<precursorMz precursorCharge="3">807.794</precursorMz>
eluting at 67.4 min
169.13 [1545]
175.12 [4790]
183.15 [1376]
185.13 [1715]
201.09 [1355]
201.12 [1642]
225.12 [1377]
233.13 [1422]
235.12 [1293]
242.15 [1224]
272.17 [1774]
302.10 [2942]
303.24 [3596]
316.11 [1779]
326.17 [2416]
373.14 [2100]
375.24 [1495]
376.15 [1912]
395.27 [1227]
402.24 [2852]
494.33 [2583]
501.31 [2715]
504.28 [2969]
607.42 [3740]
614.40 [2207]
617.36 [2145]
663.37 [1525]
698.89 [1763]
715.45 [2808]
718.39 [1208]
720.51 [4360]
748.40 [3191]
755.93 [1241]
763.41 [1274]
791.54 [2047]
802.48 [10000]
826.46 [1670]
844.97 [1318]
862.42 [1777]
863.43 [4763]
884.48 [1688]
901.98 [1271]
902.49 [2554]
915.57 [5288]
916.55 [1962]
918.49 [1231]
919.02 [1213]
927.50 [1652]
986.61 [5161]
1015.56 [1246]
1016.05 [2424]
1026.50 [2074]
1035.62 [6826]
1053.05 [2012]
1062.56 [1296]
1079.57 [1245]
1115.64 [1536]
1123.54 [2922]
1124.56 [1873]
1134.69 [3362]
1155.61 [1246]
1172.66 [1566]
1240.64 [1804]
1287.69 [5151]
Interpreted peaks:
- y(1) +R, 175.12
- y(3) +LN, 402.24
- y(4) +V, 501.31
- y(5) +L, 614.40
- y(6) +T, 715.45
- y(7) +S, 802.48
- y(8) +L, 915.57
- y(9) +A, 986.61
- y(10) +E, 1115.64
- y(11) +G, 1172.66
- y(12) +D, 1287.69
- b(1) +[Propionyl]-K, 185.13
- b(3) +PL, 395.27
- b(4) +V, 494.33
- b(5) +I, 607.42
- b(6) +I, 720.51
- b(7) +A, 791.54
- b(9) +ED, 1035.62
- b(10) +V, 1134.69
- b(13)^2 +DGE, 718.39
- b(16)-H2O^2, 844.97
- internal AE, 201.09
- internal LS, 201.12
- internal DGE, 302.10
- internal AED, 316.11
- internal DGEA, 373.14
Proposed peptide: [Propionyl]-KPLVIIAEDVDGEALSTLVLNR [likely, 70%]; K[Propionyl]PLVIIAEDVDGEALSTLVLNR [unlikely, 20%]
Localization is not certain.
Protein's organism: Homo sapiens
Measured neutral mass: 2420.360 Da

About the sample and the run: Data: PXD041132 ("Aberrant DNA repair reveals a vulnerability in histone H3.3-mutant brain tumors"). Material from Homo sapiens was analysed. Experimental condition: strain: U2OS; material: cells (histone gel bands from total extract). Proteins were subjected to digestion with trypsin. These are HCD spectra acquired on Q Exactive HF.